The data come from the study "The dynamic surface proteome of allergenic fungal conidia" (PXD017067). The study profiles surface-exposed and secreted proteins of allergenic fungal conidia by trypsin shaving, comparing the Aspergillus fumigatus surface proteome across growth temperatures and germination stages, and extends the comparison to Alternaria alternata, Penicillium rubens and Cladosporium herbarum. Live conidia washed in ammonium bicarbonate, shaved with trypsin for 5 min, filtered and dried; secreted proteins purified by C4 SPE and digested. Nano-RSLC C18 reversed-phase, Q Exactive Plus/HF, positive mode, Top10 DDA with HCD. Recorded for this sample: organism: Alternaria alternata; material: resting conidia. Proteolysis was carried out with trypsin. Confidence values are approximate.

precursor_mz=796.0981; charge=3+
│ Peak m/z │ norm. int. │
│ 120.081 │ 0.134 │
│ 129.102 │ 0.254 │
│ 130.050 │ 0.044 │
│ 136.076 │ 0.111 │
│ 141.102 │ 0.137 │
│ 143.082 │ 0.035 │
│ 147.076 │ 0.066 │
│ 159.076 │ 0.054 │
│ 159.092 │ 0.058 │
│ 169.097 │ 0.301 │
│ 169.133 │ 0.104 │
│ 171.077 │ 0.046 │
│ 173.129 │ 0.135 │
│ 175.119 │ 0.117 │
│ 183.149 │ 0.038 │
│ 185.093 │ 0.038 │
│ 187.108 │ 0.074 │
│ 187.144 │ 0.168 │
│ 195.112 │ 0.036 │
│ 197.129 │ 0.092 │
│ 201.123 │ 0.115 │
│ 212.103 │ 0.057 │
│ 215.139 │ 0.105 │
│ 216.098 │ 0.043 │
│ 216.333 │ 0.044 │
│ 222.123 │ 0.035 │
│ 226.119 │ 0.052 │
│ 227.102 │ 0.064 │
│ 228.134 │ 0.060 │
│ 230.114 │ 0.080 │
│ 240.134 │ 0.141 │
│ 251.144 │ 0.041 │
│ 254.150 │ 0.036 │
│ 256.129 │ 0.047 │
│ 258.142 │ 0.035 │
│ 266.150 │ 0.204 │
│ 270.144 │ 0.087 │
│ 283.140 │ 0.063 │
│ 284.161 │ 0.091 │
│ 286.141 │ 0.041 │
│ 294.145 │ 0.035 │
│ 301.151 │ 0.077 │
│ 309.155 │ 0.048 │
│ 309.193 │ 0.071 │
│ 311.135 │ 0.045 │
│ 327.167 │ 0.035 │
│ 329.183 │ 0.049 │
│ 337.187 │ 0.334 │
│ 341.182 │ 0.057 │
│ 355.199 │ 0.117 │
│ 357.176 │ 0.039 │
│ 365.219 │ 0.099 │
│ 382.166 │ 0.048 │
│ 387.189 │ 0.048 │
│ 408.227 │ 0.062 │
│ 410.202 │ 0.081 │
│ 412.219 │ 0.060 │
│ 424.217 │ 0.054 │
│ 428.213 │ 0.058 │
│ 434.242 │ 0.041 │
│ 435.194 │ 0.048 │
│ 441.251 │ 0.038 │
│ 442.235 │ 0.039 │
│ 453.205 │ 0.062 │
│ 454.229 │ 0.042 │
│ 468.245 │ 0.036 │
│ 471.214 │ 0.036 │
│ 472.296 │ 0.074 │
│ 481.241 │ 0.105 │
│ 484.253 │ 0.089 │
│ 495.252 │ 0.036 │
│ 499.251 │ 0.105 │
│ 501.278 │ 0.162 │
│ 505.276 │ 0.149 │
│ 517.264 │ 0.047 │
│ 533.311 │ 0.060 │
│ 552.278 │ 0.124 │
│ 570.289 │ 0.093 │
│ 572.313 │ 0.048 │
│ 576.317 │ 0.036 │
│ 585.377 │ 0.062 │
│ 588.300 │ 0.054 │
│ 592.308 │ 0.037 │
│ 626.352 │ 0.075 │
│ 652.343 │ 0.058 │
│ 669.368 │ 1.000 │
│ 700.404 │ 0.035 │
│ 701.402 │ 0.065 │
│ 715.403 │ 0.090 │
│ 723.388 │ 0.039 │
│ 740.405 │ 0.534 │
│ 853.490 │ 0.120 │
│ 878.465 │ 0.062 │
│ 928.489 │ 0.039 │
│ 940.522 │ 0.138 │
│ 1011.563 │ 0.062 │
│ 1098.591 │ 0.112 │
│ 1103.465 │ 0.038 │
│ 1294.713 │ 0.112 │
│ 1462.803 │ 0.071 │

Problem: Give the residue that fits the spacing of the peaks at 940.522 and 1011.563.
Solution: The gap amounts to 71.041; the matching residue is alanine (A) at residue mass 71.037.

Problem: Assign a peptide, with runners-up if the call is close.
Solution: STVSAAAPAPAPAPVSASIAPAPASAR (confidence 0.99)

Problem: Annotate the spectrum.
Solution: y1 at 175.119, y5 at 501.278, y5++ at 251.144, y6 at 572.313, y7 at 669.368, y8 at 740.405, y9 at 853.490, y10 at 940.522, y11 at 1011.563, y12 at 1098.591, y14 at 1294.713, y16 at 1462.803, b6 at 517.264, b7 at 588.300, y5-NH3 at 484.253, y7-NH3 at 652.343, b2-H2O at 171.077, b3-H2O at 270.144, b4-H2O at 357.176, b5-H2O at 428.213, b6-H2O at 499.251, b7-H2O at 570.289, internal-SAA-H2O at 212.103, internal-SAA at 230.114, internal-AAP at 240.134, internal-PAS at 256.129, internal-PAP at 266.150, internal-PVS at 284.161, internal-SAAA at 301.151, internal-APAS at 327.167, internal-VSAA at 329.183, internal-APAP at 337.187, internal-APVS at 355.199, internal-PAPV at 365.219, internal-PAPAS at 424.217, internal-PAPAP at 434.242, internal-PAPAPA at 505.276, internal-PAPAPV at 533.311

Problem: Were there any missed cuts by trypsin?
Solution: No, none.

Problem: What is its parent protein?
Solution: Translation initiation factor 5A-like N-terminal domain-containing protein (AA0117_g4988, A0A4Q4NIL3, Alternaria alternata), residues 480 to 506.